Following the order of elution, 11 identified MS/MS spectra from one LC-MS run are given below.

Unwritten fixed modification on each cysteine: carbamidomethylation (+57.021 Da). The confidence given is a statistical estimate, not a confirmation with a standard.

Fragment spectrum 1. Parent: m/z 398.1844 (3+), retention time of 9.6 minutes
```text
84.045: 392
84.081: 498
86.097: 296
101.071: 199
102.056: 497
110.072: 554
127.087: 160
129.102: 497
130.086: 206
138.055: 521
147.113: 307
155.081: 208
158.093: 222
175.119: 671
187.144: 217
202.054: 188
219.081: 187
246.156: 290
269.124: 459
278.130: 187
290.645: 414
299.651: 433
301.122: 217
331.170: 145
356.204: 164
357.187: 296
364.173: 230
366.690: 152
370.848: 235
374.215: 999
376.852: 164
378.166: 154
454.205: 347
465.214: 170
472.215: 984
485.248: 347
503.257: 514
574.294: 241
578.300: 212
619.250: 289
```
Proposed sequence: ERADM(ox)AEQAR - 99%
Calculated mass: 1191.5302 Da | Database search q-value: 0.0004 | Source protein: Non-muscle myosin heavy chain II (nmy-2, Q22869) | Observed mass: 1191.531 Da
Annotated peaks: 84.045 is Imm-E-H2O; 101.071 is Imm-Q; 102.056 is a1; 158.093 is y1-NH3; 175.119 is y1; 219.081 is int M(ox)A; 246.156 is y2; 269.124 is b2-NH3; 301.122 is b5-H2O(2+); 356.204 is y3-H2O; 357.187 is b3; 374.215 is y3; 376.852 is precursor-CH4SO(3+); 454.205 is y8(2+); 472.215 is b4; 485.248 is y4-H2O; 503.257 is y4; 574.294 is y5; 619.250 is b5

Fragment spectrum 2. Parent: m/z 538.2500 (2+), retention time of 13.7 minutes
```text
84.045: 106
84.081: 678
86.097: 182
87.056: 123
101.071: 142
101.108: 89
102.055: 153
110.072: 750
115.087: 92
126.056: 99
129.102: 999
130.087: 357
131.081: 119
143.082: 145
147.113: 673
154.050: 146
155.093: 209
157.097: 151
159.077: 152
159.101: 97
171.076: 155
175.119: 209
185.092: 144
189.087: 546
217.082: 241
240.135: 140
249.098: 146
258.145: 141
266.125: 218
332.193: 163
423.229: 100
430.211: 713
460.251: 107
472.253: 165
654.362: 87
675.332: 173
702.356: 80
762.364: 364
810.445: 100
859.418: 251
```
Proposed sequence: SEPSAEEAQK - 90%
Calculated mass: 1074.4829 Da | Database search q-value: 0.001 | Source protein: C-CAP/cofactor C-like domain-containing protein (cas-1, Q95YA9) | Observed mass: 1074.485 Da
Annotated peaks: 84.045 is Imm-E-H2O; 84.081 is Imm-K-NH3; 101.071 is Imm-Q; 101.108 is Imm-K; 102.055 is Imm-E; 129.102 is y1-H2O; 130.087 is y1-NH3; 147.113 is y1; 189.087 is a2; 217.082 is b2; 258.145 is y2-NH3; 430.211 is y8(2+); 675.332 is y6; 762.364 is y7; 859.418 is y8

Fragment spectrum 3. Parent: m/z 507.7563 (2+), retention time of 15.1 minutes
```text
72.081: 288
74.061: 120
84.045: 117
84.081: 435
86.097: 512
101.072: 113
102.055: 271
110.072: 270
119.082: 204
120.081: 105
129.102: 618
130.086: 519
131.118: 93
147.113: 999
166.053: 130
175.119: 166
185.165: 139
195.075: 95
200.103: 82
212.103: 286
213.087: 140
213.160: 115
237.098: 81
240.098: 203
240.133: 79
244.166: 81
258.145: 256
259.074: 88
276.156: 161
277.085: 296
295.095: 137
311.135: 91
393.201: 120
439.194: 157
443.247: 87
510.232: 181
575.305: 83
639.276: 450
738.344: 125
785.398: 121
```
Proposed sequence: TQHECVLK - 90%
Calculated mass: 1013.4964 Da | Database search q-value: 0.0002 | Source protein: SWI/SNF complex subunit SMARCC2 (swsn-1, H8ESF3) | Observed mass: 1013.498 Da
Annotated peaks: 72.081 is Imm-V; 74.061 is a1; 84.045 is Imm-E-H2O; 84.081 is Imm-K-NH3; 86.097 is Imm-L/I; 101.072 is Imm-Q; 102.055 is Imm-E; 110.072 is Imm-H; 129.102 is y1-H2O; 130.086 is y1-NH3; 147.113 is y1; 185.165 is int VL-CO; 212.103 is b2-H2O; 213.087 is b2-NH3; 213.160 is int VL; 240.098 is b4-NH3(2+); 393.201 is y6(2+); 785.398 is y6

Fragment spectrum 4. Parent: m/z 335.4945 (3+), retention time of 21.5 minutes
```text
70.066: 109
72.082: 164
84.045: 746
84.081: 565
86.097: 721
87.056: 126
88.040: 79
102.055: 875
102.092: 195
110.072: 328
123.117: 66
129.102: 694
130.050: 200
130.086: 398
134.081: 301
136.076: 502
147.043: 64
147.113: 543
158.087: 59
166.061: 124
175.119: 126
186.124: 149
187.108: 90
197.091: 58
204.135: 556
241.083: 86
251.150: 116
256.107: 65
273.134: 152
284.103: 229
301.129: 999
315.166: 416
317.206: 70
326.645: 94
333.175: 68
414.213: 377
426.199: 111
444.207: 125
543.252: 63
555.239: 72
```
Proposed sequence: YHLEEEGK - 99%
Calculated mass: 1003.4611 Da | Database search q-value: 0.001 | Source protein: Probable phosphoglycerate kinase (pgk-1, P91427) | Observed mass: 1003.462 Da
Annotated peaks: 84.045 is Imm-E-H2O; 84.081 is Imm-K-NH3; 86.097 is Imm-L/I; 102.055 is Imm-E; 110.072 is Imm-H; 129.102 is y1-H2O; 130.086 is y1-NH3; 136.076 is Imm-Y; 147.113 is y1; 158.087 is y3-H2O(2+); 186.124 is y2-H2O; 187.108 is y2-NH3; 204.135 is y2; 251.150 is int HL; 273.134 is a2; 301.129 is b2; 315.166 is y3-H2O; 333.175 is y3; 414.213 is b3; 444.207 is y4-H2O; 543.252 is b4

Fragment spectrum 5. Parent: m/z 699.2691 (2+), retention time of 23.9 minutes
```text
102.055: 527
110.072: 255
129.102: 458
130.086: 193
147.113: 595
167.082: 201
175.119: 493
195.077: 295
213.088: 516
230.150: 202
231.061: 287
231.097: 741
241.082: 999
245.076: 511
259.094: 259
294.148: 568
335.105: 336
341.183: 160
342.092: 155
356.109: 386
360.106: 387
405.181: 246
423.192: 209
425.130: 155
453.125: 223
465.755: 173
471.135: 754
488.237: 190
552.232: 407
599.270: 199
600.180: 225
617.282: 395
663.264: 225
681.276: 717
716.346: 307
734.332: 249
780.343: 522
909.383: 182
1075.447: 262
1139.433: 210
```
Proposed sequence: EEDDEVEEEM(ox)K - 99%
Calculated mass: 1396.5188 Da | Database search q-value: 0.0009 | Source protein: Uncharacterized protein (CELE_R07E5.7, Q21821) | Observed mass: 1396.524 Da
Annotated peaks: 102.055 is a1; 129.102 is y1-H2O; 130.086 is y1-NH3; 147.113 is y1; 230.150 is y2-CH4SO; 231.061 is int DD; 231.097 is a2; 241.082 is b2-H2O; 245.076 is int ED; 259.094 is b2; 294.148 is y2; 342.092 is int EDD-H2O; 356.109 is b3-H2O; 360.106 is int EDD; 405.181 is y3-H2O; 423.192 is y3; 471.135 is b4-H2O; 488.237 is y4-CH4SO; 552.232 is y4; 600.180 is b5-H2O; 663.264 is y5-H2O; 681.276 is y5; 716.346 is y6-CH4SO; 780.343 is y6; 909.383 is y7; 1075.447 is y9-CH4SO; 1139.433 is y9

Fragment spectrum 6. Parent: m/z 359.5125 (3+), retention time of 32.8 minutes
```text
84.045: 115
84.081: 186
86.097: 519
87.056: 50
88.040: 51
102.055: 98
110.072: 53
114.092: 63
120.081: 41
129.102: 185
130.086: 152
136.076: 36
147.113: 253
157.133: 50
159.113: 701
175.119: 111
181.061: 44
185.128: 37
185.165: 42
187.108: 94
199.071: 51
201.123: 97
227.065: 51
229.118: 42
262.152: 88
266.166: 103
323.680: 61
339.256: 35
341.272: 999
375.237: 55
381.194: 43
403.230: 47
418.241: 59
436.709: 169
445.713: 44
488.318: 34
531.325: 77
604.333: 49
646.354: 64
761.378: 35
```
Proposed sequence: SVEDDLRDK - 99%
Calculated mass: 1075.5146 Da | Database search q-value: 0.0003 | Source protein: Rootletin-like coiled-coil domain-containing protein (lfi-1, A0A5E4LWV7) | Observed mass: 1075.516 Da
Annotated peaks: 84.045 is Imm-E-H2O; 84.081 is Imm-K-NH3; 86.097 is Imm-L/I; 88.040 is Imm-D; 102.055 is Imm-E; 129.102 is y1-H2O; 130.086 is y1-NH3; 147.113 is y1; 159.113 is a2; 187.108 is b2; 201.123 is int VE-CO; 229.118 is int VE; 266.166 is y4(2+); 323.680 is y5(2+); 381.194 is y6(2+); 418.241 is y3; 436.709 is y7-H2O(2+); 445.713 is y7(2+); 531.325 is y4; 646.354 is y5; 761.378 is y6

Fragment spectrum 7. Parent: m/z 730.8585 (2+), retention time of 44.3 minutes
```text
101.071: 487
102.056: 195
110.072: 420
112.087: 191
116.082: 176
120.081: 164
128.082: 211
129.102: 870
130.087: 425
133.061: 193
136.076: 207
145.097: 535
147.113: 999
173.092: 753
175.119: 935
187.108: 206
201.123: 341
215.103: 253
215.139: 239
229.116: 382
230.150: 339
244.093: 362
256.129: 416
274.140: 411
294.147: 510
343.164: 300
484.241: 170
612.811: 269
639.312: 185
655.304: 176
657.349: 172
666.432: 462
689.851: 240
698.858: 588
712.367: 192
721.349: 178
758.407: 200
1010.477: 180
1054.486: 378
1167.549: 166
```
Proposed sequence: TATLDHTANELM(ox)K - 99%
Calculated mass: 1459.6977 Da | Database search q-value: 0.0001 | Source protein: Spectrin beta chain (sma-1, G5EFW3) | Observed mass: 1459.702 Da
Annotated peaks: 102.056 is Imm-E; 110.072 is Imm-H; 129.102 is y1-H2O; 130.087 is y1-NH3; 145.097 is a2; 147.113 is y1; 173.092 is b2; 230.150 is y2-CH4SO; 256.129 is b3-H2O; 274.140 is b3; 294.147 is y2; 484.241 is b5-H2O; 639.312 is b6; 698.858 is precursor-CH4SO(2+); 721.349 is y6; 758.407 is y7-CH4SO; 1054.486 is b10; 1167.549 is b11

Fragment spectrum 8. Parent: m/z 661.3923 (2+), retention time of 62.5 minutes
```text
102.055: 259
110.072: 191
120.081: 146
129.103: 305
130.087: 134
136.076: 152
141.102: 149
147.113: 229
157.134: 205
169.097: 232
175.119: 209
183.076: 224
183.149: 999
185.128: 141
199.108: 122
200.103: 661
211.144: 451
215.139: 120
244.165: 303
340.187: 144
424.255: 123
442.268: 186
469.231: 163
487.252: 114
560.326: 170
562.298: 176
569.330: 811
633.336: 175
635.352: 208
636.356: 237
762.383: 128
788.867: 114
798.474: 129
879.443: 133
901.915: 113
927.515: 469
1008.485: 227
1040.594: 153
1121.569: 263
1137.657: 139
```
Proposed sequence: LAPIEEVKPTPK - 99%
Calculated mass: 1320.7653 Da | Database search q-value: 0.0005 | Source protein: RuvB-like 1 (ruvb-1, O17607) | Observed mass: 1320.770 Da
Annotated peaks: 102.055 is Imm-E; 129.103 is y1-H2O; 130.087 is y1-NH3; 147.113 is y1; 157.134 is a2; 185.128 is b2; 244.165 is y2; 340.187 is int PIE; 424.255 is y4-H2O; 442.268 is y4; 469.231 is int PIEE; 560.326 is y10-H2O(2+); 569.330 is y10(2+); 798.474 is y7; 927.515 is y8; 1040.594 is y9; 1137.657 is y10

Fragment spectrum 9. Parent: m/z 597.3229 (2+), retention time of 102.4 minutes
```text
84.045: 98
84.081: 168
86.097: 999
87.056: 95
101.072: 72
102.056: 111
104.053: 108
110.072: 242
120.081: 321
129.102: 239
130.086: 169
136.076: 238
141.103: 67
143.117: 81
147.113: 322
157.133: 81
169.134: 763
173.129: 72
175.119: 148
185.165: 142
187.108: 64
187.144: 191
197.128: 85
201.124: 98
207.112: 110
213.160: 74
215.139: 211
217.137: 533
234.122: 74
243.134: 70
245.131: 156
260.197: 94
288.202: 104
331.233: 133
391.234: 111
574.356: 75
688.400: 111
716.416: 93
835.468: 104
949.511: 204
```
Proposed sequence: LMNFNSGVALK - 99%
Calculated mass: 1192.6274 Da | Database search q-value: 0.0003 | Source protein: Innexin (inx-13, O44887) | Observed mass: 1192.631 Da
Annotated peaks: 84.081 is Imm-K-NH3; 86.097 is Imm-L/I; 87.056 is Imm-N; 104.053 is Imm-M; 120.081 is Imm-F; 129.102 is y1-H2O; 130.086 is y1-NH3; 147.113 is y1; 217.137 is a2; 245.131 is b2; 260.197 is y2; 331.233 is y3; 574.356 is y6; 688.400 is y7; 835.468 is y8; 949.511 is y9

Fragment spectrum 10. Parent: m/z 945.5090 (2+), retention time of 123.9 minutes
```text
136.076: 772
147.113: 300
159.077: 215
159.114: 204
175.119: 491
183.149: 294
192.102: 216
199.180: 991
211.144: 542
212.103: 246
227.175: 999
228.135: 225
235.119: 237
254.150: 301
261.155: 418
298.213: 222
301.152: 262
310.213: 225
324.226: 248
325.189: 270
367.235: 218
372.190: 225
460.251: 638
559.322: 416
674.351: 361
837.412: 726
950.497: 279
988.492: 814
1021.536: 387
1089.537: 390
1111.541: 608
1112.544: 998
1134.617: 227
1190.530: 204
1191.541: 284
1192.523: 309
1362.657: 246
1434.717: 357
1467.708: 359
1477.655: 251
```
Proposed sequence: ILASAGGGELAIYDVAQNK - 99%
Calculated mass: 1888.9894 Da | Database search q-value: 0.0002 | Source protein: DAF-15 (daf-15, Q68TI8) | Observed mass: 1889.003 Da
Annotated peaks: 136.076 is Imm-Y; 147.113 is y1; 159.077 is int AS; 199.180 is a2; 227.175 is b2; 261.155 is y2; 298.213 is b3; 367.235 is b4-H2O; 372.190 is y3-NH3; 460.251 is y4; 559.322 is y5; 674.351 is y6; 837.412 is y7; 950.497 is y8; 1021.536 is y9; 1134.617 is y10; 1434.717 is y14

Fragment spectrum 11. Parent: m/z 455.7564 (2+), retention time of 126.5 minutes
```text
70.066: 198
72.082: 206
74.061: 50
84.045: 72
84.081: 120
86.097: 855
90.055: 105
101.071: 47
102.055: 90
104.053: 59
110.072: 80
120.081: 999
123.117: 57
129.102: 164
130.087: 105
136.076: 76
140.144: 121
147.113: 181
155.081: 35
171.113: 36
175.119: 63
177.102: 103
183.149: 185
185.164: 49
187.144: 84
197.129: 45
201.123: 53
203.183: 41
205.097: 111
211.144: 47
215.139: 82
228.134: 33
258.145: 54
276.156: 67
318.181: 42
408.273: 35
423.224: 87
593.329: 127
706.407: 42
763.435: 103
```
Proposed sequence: FGLGLFEK - 99%
Calculated mass: 909.4960 Da | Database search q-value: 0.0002 | Source protein: 1-phosphatidylinositol 4-kinase (CELE_Y75B8A.24, Q9XW63) | Observed mass: 909.498 Da
Annotated peaks: 84.045 is Imm-E-H2O; 84.081 is Imm-K-NH3; 86.097 is Imm-L/I; 102.055 is Imm-E; 120.081 is Imm-F; 129.102 is y1-H2O; 130.087 is y1-NH3; 147.113 is y1; 171.113 is int GL; 177.102 is a2; 205.097 is b2; 228.134 is int GLG; 258.145 is y2-H2O; 276.156 is y2; 318.181 is b3; 423.224 is y3; 593.329 is y5; 706.407 is y6; 763.435 is y7

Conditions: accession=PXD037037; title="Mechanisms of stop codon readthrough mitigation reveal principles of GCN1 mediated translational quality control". Species in the dataset: Caenorhabditis elegans and Homo sapiens. Protease: trypsin. How were the spectra acquired? On Q Exactive HF, using HCD.